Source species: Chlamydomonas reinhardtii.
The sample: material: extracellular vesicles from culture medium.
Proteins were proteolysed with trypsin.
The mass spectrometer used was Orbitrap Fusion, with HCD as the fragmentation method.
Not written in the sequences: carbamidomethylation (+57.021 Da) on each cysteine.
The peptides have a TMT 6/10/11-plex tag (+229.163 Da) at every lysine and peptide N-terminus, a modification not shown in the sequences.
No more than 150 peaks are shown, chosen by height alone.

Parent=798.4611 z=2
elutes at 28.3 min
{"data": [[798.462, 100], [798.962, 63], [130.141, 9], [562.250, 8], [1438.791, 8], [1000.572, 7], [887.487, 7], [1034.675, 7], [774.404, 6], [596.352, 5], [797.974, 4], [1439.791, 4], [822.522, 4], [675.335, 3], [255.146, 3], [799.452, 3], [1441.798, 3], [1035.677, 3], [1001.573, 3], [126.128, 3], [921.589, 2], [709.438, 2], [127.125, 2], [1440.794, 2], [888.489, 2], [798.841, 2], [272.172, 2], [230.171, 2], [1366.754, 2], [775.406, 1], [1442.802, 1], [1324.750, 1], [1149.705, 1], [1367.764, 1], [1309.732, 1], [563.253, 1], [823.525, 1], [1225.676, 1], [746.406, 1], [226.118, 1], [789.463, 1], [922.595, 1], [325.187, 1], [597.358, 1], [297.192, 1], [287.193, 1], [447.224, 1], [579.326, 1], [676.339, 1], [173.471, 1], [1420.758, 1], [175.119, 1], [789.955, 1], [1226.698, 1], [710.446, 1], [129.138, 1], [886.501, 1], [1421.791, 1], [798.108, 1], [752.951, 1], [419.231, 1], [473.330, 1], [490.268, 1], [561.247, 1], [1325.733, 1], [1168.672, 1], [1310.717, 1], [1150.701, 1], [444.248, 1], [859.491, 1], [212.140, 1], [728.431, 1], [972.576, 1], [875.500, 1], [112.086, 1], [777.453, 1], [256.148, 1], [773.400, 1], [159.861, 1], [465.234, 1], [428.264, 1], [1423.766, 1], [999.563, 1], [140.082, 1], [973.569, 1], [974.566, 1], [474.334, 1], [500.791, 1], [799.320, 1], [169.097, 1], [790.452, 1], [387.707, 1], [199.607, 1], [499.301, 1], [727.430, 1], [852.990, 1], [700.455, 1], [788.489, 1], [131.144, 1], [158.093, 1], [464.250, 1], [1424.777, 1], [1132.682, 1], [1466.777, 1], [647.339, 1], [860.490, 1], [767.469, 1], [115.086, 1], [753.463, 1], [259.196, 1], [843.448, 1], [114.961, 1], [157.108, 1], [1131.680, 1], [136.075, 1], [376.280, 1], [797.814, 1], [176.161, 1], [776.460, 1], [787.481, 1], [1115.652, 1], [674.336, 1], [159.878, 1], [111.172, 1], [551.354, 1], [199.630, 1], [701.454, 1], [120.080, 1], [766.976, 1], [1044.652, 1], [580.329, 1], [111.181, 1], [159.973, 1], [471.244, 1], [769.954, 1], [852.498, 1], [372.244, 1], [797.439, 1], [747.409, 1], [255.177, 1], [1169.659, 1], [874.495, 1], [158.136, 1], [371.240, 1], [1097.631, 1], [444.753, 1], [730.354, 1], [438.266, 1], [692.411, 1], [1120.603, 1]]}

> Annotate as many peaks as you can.
175.119 -> y1 | 272.172 -> y2 | 371.240 -> y3 | 428.264 -> y4 | 499.301 -> y5 | 596.352 -> y6 | 709.438 -> y7 | 822.522 -> y8 | 921.589 -> y9 | 1034.675 -> y10 | 1149.705 -> y11 | 1309.732 -> y12 | 287.193 -> b1 | 447.224 -> b2 | 562.250 -> b3 | 675.335 -> b4 | 774.404 -> b5 | 887.487 -> b6 | 1000.572 -> b7 | 1097.631 -> b8 | 1168.672 -> b9 | 1225.676 -> b10 | 1324.750 -> b11 | 157.108 -> y1-18 | 158.093 -> y1-17 | 255.146 -> y2-17 | 579.326 -> y6-17 | 692.411 -> y7-17 | 1132.682 -> y11-17 | 259.196 -> a1 | 419.231 -> a2 | 647.339 -> a4 | 746.406 -> a5 | 859.491 -> a6 | 972.576 -> a7 | 789.463 -> parent-18^2+ | 789.955 -> parent-17^2+ | 798.462 -> parent^2+ | 169.097 -> internal-PA | 226.118 -> internal-PAG | 325.187 -> internal-PAGV | 112.086 -> imm(R-17) | 230.171 -> whole tag | 126.128 -> reporter | 127.125 -> reporter | 129.138 -> reporter | 130.141 -> reporter | 131.144 -> reporter | 256.148 -> y2-17 isotope | 563.253 -> b3 isotope | 580.329 -> y6-17 isotope | 597.358 -> y6 isotope | 676.339 -> b4 isotope | 710.446 -> y7 isotope | 747.409 -> a5 isotope | 775.406 -> b5 isotope | 790.452 -> parent-17^2+ isotope | 798.962 -> parent^2+ isotope | 823.525 -> y8 isotope | 860.490 -> a6 isotope | 888.489 -> b6 isotope | 922.595 -> y9 isotope | 1001.573 -> b7 isotope | 1035.677 -> y10 isotope | 1150.701 -> y11 isotope

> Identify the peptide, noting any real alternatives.
GCDLVIIPAGVPR
Confidence: 99%
Alternatives: n/a

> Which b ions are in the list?
b1, b2, b3, b4, b5, b6, b7, b8, b9, b10 and b11.